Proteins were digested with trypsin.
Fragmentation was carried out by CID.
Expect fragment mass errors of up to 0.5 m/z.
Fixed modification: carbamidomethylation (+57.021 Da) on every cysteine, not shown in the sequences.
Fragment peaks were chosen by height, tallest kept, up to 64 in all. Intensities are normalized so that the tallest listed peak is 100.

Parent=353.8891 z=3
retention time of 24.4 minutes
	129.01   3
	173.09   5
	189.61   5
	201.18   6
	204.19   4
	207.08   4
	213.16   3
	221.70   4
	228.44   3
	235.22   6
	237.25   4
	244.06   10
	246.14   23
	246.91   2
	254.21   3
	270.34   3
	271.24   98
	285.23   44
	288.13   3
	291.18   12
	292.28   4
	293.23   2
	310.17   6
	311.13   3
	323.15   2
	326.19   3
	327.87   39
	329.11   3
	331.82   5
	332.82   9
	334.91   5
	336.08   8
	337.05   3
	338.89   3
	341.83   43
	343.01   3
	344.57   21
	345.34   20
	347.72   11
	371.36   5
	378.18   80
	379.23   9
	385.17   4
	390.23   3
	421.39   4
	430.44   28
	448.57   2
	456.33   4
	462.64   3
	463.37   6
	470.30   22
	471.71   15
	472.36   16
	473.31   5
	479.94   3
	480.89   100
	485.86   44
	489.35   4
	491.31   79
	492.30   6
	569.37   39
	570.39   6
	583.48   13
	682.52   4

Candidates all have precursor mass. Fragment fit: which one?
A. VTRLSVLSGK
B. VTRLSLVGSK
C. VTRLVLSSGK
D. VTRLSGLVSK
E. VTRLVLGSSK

Option C. The b and y ions that match come to 9 for A, 9 for B, 16 for C, 6 for D and 13 for E.

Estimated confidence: confident, 99%
Peak assignments:
mz,ion
173.09,a2
201.18,b2
204.19,y2
246.14,y5^2
285.23,b5^2
291.18,y3
332.82,b6-H2O^2
341.83,b6^2
378.18,y4
379.23,y4 M+1
430.44,y8^2
470.30,b4
480.89,y9^2
491.31,y5
492.30,y5 M+1
569.37,b5
570.39,b5 M+1
682.52,b6